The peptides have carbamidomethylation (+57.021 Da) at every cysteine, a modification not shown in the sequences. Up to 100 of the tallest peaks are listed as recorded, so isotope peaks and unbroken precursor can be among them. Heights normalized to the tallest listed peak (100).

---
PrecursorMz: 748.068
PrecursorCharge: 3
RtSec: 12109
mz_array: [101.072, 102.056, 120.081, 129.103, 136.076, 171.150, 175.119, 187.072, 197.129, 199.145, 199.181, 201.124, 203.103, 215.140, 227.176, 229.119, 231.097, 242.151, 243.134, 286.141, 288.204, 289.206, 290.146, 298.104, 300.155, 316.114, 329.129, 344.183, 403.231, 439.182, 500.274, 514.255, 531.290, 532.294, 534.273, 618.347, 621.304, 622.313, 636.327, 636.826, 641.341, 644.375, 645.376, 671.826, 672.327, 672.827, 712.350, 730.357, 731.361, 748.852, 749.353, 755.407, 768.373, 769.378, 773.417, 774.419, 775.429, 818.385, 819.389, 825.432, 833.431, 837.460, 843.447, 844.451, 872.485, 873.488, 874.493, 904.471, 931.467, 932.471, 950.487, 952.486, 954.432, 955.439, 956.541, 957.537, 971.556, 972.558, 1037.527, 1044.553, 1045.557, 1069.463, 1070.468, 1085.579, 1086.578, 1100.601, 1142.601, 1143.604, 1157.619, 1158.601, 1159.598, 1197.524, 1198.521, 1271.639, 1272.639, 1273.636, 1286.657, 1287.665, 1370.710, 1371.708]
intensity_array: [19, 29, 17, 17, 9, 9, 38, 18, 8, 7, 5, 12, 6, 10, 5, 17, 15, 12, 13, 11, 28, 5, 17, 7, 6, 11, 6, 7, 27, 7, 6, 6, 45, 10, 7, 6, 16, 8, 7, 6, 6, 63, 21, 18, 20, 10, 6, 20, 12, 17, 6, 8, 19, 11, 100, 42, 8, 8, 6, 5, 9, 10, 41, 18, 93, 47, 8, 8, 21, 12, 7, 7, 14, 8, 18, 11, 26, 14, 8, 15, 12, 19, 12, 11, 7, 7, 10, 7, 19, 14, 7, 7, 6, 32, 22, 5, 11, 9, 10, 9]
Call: IKEETEIIEGEVVEIQIDR (high)
Chemical formula: C97H164N24O36; Calculated mass: 2241.1740 Da; Intensity explained: 71%; Protein: RuvB-like 2 (RUVBL2, Q9Y230); Taxon: Homo sapiens; Precursor neutral mass: 2241.182 Da
Matched peaks: 101.072: immonium Q | 102.056: immonium E | 171.150: int. VV-CO | 175.119: y1 | 187.072: int. EG | 199.145: int. VV | 199.181: int. II-CO | 201.124: int. EV-CO | 203.103: int. ET-CO | 215.140: int. EI-CO | 227.176: int. II | 229.119: int. EV | 231.097: int. ET | 242.151: int. IQ | 243.134: int. EI | 286.141: int. GEV | 290.146: y2 | 298.104: int. EGE-H2O | 300.155: int. IEG | 316.114: int. EGE | 344.183: int. TEI | 403.231: y3 | 500.274: b4 | 531.290: y4 | 532.294: y4 isotope | 636.327: b11²⁺ | 636.826: b11²⁺ isotope | 644.375: y5 | 645.376: y5 isotope | 712.350: b6-H2O | 730.357: b6 | 731.361: b6 isotope | 755.407: y6-H2O | 773.417: y6 | 774.419: y6 isotope | 775.429: y6 2nd isotope | 825.432: b7-H2O | 843.447: b7 | 844.451: b7 isotope | 872.485: y7 | 873.488: y7 isotope | 874.493: y7 2nd isotope | 956.541: b8 | 957.537: b8 isotope | 971.556: y8 | 972.558: y8 isotope | 1085.579: b9 | 1086.578: b9 isotope | 1100.601: y9 | 1142.601: b10 | 1143.604: b10 isotope | 1157.619: y10 | 1271.639: b11 | 1272.639: b11 isotope | 1273.636: b11 2nd isotope | 1286.657: y11 | 1287.665: y11 isotope | 1370.710: b12 | 1371.708: b12 isotope

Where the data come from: This sample is of Homo sapiens origin. The sample: strain: HMEC; material: cell line. Peptides were generated by digestion with trypsin. Spectra were acquired by HCD fragmentation.